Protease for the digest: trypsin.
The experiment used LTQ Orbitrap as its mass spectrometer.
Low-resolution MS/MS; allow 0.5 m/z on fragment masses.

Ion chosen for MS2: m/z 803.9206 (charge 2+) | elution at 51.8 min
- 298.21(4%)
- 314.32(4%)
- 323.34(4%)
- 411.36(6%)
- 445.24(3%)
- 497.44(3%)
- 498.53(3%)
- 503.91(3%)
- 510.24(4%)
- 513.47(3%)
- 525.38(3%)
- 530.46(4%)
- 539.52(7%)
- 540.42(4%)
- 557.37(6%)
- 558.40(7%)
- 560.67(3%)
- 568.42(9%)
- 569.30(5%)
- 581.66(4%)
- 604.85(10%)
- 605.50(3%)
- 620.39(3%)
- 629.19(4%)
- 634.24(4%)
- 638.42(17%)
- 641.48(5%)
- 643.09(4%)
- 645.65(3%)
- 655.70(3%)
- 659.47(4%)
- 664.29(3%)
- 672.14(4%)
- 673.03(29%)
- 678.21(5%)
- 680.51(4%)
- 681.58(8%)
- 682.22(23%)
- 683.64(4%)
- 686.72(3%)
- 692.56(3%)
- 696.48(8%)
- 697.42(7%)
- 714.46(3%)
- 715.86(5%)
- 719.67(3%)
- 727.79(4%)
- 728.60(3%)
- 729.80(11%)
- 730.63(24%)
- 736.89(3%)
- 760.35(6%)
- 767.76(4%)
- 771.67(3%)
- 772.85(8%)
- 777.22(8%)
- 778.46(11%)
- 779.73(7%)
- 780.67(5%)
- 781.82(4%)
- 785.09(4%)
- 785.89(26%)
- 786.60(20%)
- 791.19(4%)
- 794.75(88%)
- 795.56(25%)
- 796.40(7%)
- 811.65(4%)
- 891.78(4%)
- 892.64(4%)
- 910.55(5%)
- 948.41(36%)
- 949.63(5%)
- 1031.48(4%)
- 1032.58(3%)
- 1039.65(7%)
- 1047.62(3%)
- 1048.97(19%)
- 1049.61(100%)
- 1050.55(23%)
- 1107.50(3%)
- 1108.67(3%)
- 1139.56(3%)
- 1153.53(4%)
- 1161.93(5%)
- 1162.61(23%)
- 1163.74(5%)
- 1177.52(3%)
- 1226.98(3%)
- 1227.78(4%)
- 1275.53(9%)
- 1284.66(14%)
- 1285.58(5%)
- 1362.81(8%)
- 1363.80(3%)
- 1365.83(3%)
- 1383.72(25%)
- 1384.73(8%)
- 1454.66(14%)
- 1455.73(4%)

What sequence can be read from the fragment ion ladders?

Precursor m/z = 803.9206, charge = 2+, neutral mass = 1605.827 Da.

y series | from C-terminus | start H2O + H+ (19.018):
y? 323.34: +304.32 = an unassigned stretch
y? 568.42: +245.08 = maybe M + N; order not shown
y? 948.41: +379.99 = an unassigned stretch
y? 1049.61: +101.20 = T
y? 1162.61: +113.00 = L/I
y? 1275.53: +112.92 = L/I
y? 1362.81: +87.28 = S
From the last y ion up to MH+: 244.02 = maybe D + E, or F + P, or L/I + M, or M(+15.99) + P; order not shown

b ladder from the N-terminus, baseline proton = 1.007:
b? 445.24: +444.23 = an unassigned stretch
b? 558.40: +113.16 = L/I
b? 659.47: +101.07 = T
b? 910.55: +251.08 = maybe H + N; order not shown
b? 1039.65: +129.10 = E
b? 1153.53: +113.88 = N
b? 1284.66: +131.13 = M
b? 1383.72: +99.06 = V
b? 1454.66: +70.94 = A
The whole peptide (MH+ - H2O) lies 134.16 above the last b ion, matching an unassigned stretch

Partial sequence: [244.02 Da]SLLT[251.08 Da]ENMVA[134.16 Da]. Leu and Ile weigh the same, so both are written L.

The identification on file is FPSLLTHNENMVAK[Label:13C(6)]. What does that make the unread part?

- FP: calculated 244.121, observed 244.02
- HN: calculated 251.102, observed 251.08
- K[Label:13C(6)]: calculated 134.115, observed 134.16
Its calculated mass is 1605.828 Da, and the precursor gives 1605.827.

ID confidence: 99%
Assigned peaks:
- 323.34: y_3
- 568.42: y_5
- 948.41: y_8
- 1049.61: y_9
- 1162.61: y_10
- 1275.53: y_11
- 638.42: y_11^2
- 1362.81: y_12
- 682.22: y_12^2
- 730.63: y_13^2
- 445.24: b_4
- 558.40: b_5
- 659.47: b_6
- 910.55: b_8
- 1039.65: b_9
- 1153.53: b_10
- 1284.66: b_11
- 1383.72: b_12
- 1454.66: b_13
- 1031.48: y_9-H2O
- 673.03: y_12-H2O^2
- 314.32: b_3-H2O
- 641.48: b_6-H2O
- 778.46: b_7-H2O
- 892.64: b_8-H2O
- 1365.83: b_12-H2O
- 530.46: a_5
- 794.75: prec-H2O^2
- 1050.55: y_9 13C
- 1163.74: y_10 13C
- 1285.58: b_11 13C
- 1363.80: y_12 13C
- 1384.73: b_12 13C
- 1455.73: b_13 13C